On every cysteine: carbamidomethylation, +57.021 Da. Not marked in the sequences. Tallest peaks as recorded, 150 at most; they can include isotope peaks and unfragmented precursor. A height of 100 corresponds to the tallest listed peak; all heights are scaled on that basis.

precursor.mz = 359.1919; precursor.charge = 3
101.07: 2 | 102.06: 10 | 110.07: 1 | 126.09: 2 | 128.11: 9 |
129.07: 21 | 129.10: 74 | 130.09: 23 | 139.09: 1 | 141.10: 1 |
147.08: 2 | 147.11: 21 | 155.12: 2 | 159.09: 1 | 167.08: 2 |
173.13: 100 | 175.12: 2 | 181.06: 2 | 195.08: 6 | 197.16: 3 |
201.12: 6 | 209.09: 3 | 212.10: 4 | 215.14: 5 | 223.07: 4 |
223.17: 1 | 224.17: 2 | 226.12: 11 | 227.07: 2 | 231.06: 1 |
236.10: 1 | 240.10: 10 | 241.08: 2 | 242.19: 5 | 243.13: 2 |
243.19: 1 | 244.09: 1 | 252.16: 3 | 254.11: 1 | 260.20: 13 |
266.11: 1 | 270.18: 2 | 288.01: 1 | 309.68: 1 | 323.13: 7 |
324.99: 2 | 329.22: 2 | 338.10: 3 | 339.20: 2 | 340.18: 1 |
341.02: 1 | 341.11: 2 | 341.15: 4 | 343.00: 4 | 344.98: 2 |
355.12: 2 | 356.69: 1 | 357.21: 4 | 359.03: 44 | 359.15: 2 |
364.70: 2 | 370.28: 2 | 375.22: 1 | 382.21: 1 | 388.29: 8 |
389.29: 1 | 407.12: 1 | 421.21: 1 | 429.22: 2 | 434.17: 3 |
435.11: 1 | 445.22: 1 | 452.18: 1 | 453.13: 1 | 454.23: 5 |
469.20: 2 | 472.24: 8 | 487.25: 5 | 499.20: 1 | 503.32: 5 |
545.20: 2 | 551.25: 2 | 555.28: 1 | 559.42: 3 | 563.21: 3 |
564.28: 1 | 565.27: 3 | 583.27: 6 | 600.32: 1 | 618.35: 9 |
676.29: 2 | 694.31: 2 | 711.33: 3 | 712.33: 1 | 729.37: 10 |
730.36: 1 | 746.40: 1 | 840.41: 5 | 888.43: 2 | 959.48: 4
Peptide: SLEQDDKLK
Conf.: 99%
Close rivals: n/a
Modified residues: none; Calculated mass: 1074.5557 Da; Precursor error: -1.7 ppm; Intensity explained: 55%; Backbone bonds with an ion: 7 of 8; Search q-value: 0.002; Order not fixed by the main ion series: S1-L2
Matched peaks: 173.13 = a2, 129.10 = y1-H2O, 130.09 = y1-NH3, 147.11 = y1, 260.20 = y2, 102.06 = immonium E, 618.35 = y5, 388.29 = y3, 472.24 = internal-DDKL, 201.12 = b2, 242.19 = y2-H2O, 215.14 = internal-LE-CO, 503.32 = y4, 357.21 = internal-DKL, 252.16 = y4^2+, 429.22 = y7-H2O^2+, 101.07 = immonium Q, 359.15 = internal-DDK, 364.70 = y6-H2O^2+, 370.28 = y3-H2O, 243.13 = internal-LE, 746.40 = y6, 231.06 = internal-DD, 309.68 = y5^2+, 244.09 = internal-QD, 389.29 = y3 13C, 243.19 = y2-H2O 13C

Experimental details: Taxonomy: Pseudomonas aeruginosa PAO1. The sample: strain: MPAO1 mvaU-His; material: purified MvaU-His protein (gel band). The protein sample was treated with trypsin for digestion. The mass spectrometer used for acquisition was Q Exactive.